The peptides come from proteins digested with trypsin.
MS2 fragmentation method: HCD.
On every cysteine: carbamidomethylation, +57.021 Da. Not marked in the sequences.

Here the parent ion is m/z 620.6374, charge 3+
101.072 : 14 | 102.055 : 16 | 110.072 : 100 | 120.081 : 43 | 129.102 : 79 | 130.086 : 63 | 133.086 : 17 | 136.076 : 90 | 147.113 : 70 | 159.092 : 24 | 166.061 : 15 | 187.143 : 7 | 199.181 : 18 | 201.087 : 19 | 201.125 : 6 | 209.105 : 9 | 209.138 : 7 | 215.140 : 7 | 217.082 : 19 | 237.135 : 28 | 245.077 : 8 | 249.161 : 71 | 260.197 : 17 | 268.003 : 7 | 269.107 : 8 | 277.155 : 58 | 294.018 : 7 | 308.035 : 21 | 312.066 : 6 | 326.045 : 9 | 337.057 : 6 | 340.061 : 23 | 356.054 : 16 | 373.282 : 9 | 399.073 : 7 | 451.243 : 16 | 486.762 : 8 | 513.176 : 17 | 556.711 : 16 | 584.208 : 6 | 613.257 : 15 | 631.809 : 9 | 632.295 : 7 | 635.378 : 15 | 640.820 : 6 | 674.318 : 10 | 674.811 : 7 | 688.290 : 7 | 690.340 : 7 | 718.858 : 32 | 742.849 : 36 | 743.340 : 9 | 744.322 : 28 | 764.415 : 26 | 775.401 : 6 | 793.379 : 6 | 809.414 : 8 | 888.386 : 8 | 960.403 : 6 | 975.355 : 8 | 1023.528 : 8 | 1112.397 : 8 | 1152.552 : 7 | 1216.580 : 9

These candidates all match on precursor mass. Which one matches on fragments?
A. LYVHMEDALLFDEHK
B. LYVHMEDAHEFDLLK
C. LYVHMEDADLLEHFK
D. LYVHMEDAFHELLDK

Candidate B: LYVHMEDAHEFDLLK.

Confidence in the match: very strong
Identified fragments: [(102.055, "immonium E"), (110.072, "immonium H"), (120.081, "immonium F"), (129.102, "y1-H2O"), (130.086, "y1-NH3"), (136.076, "immonium Y"), (147.113, "y1"), (187.143, "y3^2"), (209.105, "int(AH)"), (209.138, "int(VH-CO)"), (217.082, "int(ED-CO)"), (237.135, "int(VH)"), (245.077, "int(ED)"), (249.161, "a2"), (260.197, "y2"), (269.107, "int(HM)"), (277.155, "b2"), (373.282, "y3"), (451.243, "y7^2"), (486.762, "y8^2"), (513.176, "int(HMED)"), (635.378, "y5"), (674.318, "y11^2"), (742.849, "y12^2"), (744.322, "b12^2"), (764.415, "y6"), (888.386, "b7"), (1216.580, "y10")]